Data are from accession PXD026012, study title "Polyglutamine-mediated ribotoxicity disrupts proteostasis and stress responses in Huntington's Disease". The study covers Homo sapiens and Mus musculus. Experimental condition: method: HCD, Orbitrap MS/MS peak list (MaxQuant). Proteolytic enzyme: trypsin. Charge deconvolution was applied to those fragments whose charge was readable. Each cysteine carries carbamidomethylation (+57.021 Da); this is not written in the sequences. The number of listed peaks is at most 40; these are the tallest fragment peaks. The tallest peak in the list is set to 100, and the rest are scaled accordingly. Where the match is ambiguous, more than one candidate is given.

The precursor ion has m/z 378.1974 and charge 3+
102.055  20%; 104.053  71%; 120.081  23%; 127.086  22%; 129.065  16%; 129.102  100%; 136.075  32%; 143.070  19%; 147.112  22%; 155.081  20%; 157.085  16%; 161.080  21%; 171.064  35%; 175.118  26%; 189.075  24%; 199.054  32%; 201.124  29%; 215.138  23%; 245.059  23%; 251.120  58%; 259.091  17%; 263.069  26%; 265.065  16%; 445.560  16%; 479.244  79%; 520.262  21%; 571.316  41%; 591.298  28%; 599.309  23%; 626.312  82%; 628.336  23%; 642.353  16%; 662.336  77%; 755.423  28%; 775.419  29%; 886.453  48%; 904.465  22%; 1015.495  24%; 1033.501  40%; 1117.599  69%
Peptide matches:
1. VEEIAAGKCR (very strong)
Modified residues: only the fixed ones | Precursor error: -0.2 ppm | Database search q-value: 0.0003 | Measured neutral mass: 1131.570 Da | Residues whose order the peaks leave open: G7-C9
Interpreted peaks:
imm. E: 102.055
y1: 175.118
a2: 201.124
y4: 520.262
y5: 591.298
y6: 662.336
y7: 775.419
y8-H2O: 886.453
y8: 904.465
y9-H2O: 1015.495
y9: 1033.501